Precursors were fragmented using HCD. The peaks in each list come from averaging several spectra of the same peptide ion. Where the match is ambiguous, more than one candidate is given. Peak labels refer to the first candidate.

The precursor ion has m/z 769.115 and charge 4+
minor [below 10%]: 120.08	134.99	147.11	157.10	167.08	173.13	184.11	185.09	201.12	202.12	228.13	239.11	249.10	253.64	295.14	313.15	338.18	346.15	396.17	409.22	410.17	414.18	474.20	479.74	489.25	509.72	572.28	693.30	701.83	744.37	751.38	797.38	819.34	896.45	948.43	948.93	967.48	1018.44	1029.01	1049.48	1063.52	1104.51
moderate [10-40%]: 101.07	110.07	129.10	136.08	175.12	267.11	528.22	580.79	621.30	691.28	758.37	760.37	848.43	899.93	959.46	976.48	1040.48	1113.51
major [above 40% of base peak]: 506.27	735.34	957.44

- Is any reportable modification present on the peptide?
  Modifications to report: none.

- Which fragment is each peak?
  175.12  y1 +R
338.18  y2 +Y
409.22  y3 +A
506.27  y4 +P
253.64  y4++
621.30  y5 +D
735.34  y6 +N
848.43  y7 +L
976.48  y8 +Q
1063.52  y9 +S
580.79  y10++ +P
267.11  b2 +HE
414.18  b3 +F
528.22  b4 +N
691.28  b5 +Y
346.15  b5++
819.34  b6 +Q
410.17  b6++
474.20  b7++ +Q
1018.44  b8 +A
509.72  b8++
701.83  b11++ +VER
758.37  b12++ +L
899.93  b15++ +PGE
957.44  b16++ +D
1049.48  b18++ +PS
1113.51  b19++ +Q
489.25  y4-NH3
959.46  y8-NH3
479.74  y8-H2O++
572.28  y10-NH3++
249.10  b2-H2O
396.17  b3-H2O
948.93  b16-NH3++
1040.48  b18-H2O++
1104.51  b19-H2O++
239.11  a2
157.10  internal PS-CO
167.08  internal PS-H2O
185.09  internal PS
228.13  internal LN
295.14  internal PSQ-H2O
313.15  internal PSQ
101.07  immonium Q
110.07  immonium H
120.08  immonium F
136.08  immonium Y

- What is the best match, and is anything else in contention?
  HEFNYQQAVERLPGEDPSQLNDPAYR
Est. probability: 99%

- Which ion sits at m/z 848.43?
  m/z 848.43 is assigned as y7, that is, the last 7 residues (LNDPAYR), charge 1+.

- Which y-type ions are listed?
  y1, y2, y3, y4, y5, y6, y7, y8, y9 and y10.

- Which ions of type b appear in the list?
  b2, b3, b4, b5, b6, b7, b8, b11, b12, b15, b16, b18 and b19.